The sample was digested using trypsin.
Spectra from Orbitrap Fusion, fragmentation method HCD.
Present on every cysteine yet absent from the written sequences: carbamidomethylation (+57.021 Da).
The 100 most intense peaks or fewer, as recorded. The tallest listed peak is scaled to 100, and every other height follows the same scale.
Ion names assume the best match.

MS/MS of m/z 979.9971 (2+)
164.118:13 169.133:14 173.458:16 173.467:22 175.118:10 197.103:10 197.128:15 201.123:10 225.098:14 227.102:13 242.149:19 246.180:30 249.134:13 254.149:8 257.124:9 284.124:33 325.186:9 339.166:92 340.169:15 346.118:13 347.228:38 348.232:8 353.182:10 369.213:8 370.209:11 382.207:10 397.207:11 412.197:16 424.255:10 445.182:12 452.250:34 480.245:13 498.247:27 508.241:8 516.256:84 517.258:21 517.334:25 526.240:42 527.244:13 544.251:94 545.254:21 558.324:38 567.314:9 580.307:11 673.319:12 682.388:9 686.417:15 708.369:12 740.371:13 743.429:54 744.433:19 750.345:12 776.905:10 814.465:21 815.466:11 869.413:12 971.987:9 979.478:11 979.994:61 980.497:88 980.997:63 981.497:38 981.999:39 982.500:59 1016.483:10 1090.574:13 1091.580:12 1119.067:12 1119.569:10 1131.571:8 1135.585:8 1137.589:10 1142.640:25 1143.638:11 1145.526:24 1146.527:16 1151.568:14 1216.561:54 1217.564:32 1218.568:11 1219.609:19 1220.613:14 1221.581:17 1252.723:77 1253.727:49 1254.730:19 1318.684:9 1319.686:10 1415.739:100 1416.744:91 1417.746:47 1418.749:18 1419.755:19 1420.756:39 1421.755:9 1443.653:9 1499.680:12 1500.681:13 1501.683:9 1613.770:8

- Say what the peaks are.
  {"246.180": "y2", "347.228": "y3", "517.334": "y5", "743.429": "y7", "814.465": "y8", "1090.574": "y10", "1219.609": "y11", "1318.684": "y12", "1415.739": "y13", "708.369": "y13(2+)", "776.905": "y14(2+)", "544.251": "b5", "740.371": "b7", "869.413": "b8", "1016.483": "b9", "1145.526": "b10", "1216.561": "b11", "1499.680": "b14", "750.345": "b14(2+)", "526.240": "b5-H2O", "516.256": "a5", "979.994": "p(2+)", "284.124": "internal PEG", "397.207": "internal PEGI", "445.182": "internal GYSH", "673.319": "internal PVEFEA", "348.232": "y3 isotope", "517.258": "a5 isotope", "527.244": "b5-H2O isotope", "545.254": "b5 isotope", "744.433": "y7 isotope", "815.466": "y8 isotope", "980.497": "p(2+) isotope", "980.997": "p(2+) 2nd isotope", "981.497": "p(2+) 3rd isotope", "1091.580": "y10 isotope", "1146.527": "b10 isotope", "1217.564": "b11 isotope", "1218.568": "b11 2nd isotope", "1220.613": "y11 isotope", "1319.686": "y12 isotope", "1416.744": "y13 isotope", "1417.746": "y13 2nd isotope", "1418.749": "y13 3rd isotope", "1500.681": "b14 isotope", "1501.683": "b14 2nd isotope"}

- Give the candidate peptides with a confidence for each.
  VGYSHPVEFEAPEGITVK (confidence 99%)

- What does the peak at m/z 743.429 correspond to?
  m/z 743.429, ion y7, the last 7 residues (PEGITVK), charge 1+.

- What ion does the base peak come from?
  The ion at m/z 1415.739 is y13, corresponding to the last 13 residues (PVEFEAPEGITVK), charge 1+.

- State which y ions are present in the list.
  y2, y3, y5, y7, y8, y10, y11, y12, y13 and y14.